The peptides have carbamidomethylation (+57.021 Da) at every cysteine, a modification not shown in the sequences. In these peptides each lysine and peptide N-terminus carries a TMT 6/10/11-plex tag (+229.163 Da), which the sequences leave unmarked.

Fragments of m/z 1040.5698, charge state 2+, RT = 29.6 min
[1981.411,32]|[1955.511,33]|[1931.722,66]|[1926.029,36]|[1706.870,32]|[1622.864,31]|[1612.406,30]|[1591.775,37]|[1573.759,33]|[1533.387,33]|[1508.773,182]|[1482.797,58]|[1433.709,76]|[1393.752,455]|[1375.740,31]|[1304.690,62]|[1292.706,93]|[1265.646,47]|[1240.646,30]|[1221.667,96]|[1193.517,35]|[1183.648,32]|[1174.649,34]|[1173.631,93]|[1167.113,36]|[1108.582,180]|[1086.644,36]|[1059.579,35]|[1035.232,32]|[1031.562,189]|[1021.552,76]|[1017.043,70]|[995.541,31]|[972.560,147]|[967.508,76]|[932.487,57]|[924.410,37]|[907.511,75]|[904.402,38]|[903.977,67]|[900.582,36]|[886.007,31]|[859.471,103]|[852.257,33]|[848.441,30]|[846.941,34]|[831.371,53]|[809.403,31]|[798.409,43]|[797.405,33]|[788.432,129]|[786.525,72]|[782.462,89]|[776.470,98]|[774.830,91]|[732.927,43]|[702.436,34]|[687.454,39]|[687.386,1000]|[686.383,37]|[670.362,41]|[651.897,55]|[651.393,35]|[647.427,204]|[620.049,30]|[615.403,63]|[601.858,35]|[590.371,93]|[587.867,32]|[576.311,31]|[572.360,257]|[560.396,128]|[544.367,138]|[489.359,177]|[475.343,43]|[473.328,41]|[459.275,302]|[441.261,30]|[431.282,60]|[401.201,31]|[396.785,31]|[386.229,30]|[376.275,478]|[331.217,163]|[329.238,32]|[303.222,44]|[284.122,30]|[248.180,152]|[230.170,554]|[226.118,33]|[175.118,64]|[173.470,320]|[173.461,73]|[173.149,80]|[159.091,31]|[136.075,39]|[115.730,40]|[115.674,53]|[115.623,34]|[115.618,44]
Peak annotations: 230.170: intact tag | 303.222: a1 | 331.217: b1 | 376.275: y1 | 401.201: LN[Deamidated]TA internal | 431.282: a2 | 441.261: b2-H2O | 459.275: b2 | 489.359: y2 | 544.367: a3 | 560.396: y3 | 572.360: b3 | 647.427: y4 | 670.362: b4-NH3 | 687.386: b4 | 776.470: y5 | 788.432: b5 | 859.471: b6 | 907.511: y6 | 972.560: b7 | 1021.552: y7 | 1031.562: prec-H2O 2+ | 1059.579: b8 | 1108.582: y8 | 1173.631: b9 | 1221.667: y9 | 1292.706: y10 | 1375.740: y11-H2O | 1393.752: y11 | 1433.709: b11 | 1508.773: y12 | 1573.759: b13-H2O | 1591.775: b13
Plausible peptides: {"TQLN[Deamidated]TALSNMESALK": 0.99}
Modifications: deamidation on N4
Error: -1.8 ppm
Intensity explained: 63%
Bond coverage: 14 of 14
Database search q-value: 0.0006
From protein: Indoleamine 2,3-dioxygenase-like protein (CTHT_0051700, G0SDG5)

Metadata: The biological material was derived from Thermochaetoides thermophila. Sample details: strain: CGMCC 3.17990; material: mycelium; medium: CCM medium; time: 3 days growth; temperature: 30, 50 and 55 °C mixed in one TMT set; fraction: 2. Digestion enzyme: trypsin. MS2 spectra: HCD, acquired on Q Exactive Plus.